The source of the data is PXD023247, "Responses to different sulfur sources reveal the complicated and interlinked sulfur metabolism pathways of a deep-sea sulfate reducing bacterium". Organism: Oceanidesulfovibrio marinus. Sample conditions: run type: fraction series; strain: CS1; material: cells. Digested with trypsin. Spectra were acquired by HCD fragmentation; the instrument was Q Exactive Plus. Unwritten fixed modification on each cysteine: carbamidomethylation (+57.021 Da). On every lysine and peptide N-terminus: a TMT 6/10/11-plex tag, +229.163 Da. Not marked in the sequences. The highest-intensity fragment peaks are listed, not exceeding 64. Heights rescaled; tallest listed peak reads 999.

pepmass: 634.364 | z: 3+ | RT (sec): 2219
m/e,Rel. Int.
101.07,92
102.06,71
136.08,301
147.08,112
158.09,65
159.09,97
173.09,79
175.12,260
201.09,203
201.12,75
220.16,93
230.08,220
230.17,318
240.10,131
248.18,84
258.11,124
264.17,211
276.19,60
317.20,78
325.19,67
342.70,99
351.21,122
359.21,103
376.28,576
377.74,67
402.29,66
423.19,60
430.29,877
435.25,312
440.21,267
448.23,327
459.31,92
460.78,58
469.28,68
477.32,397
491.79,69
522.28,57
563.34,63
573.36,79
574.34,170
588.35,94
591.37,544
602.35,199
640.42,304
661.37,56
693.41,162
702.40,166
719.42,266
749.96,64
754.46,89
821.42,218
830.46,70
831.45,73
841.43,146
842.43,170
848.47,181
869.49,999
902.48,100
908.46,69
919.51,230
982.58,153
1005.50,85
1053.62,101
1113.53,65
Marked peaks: y1 +K = 376.28; y2 +T = 477.32; y3 +N = 591.37; y4 +Q = 719.42; y5 +E = 848.47; y6 +A = 919.51; b1 +S = 317.20; b2 +I = 430.29; b4 +PL = 640.42; b5 +N = 754.46; b6 +D = 869.49; b7 +I = 982.58; b8 +A = 1053.62; y2-H2O = 459.31; y3-H2O = 573.36; y3-NH3 = 574.34; y4-NH3 = 702.40; y4-H2O 2+ = 351.21; y5-H2O = 830.46; y5-NH3 = 831.45; y6-NH3 = 902.48; a2 = 402.29; AE-CO internal = 173.09; AE internal = 201.09; ND internal = 230.08; EQ-H2O internal = 240.10; EQ internal = 258.11; PLN internal = 325.19; PLND internal = 440.21; immonium Q = 101.07; immonium E = 102.06; tag ion = 230.17
Putative peptide: SIPLNDIAEQNTK 0.99
Peptide ends: one end was not made by the enzyme | Residues the ladder does not order: P3-L4